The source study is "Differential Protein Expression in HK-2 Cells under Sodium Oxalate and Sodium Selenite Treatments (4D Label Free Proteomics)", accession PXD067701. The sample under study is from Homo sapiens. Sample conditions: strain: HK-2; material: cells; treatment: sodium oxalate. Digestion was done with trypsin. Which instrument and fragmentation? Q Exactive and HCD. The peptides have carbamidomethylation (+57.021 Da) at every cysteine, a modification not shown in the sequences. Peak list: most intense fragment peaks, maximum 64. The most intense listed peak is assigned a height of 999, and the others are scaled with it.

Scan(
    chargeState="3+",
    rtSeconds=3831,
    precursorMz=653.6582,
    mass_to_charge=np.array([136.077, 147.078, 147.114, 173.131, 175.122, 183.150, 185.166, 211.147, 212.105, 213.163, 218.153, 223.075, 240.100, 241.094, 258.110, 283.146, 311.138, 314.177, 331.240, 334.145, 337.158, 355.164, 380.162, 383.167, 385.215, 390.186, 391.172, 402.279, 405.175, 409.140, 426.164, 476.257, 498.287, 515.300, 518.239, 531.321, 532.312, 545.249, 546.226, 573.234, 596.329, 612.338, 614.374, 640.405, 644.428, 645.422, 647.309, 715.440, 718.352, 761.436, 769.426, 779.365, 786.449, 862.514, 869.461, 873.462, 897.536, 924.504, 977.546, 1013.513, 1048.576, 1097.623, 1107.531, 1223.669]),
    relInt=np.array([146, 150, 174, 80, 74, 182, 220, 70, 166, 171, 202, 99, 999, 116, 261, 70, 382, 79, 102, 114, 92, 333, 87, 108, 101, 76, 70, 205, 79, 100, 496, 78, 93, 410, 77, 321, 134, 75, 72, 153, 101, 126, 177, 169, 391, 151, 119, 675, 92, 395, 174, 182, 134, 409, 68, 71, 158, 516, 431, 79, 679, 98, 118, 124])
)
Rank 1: ADLPEGVAVSGPSPAEFCR - 60%
Fragment matches:
175.12 → y1
390.19 → y6++
545.25 → y10-H2O++
779.37 → y6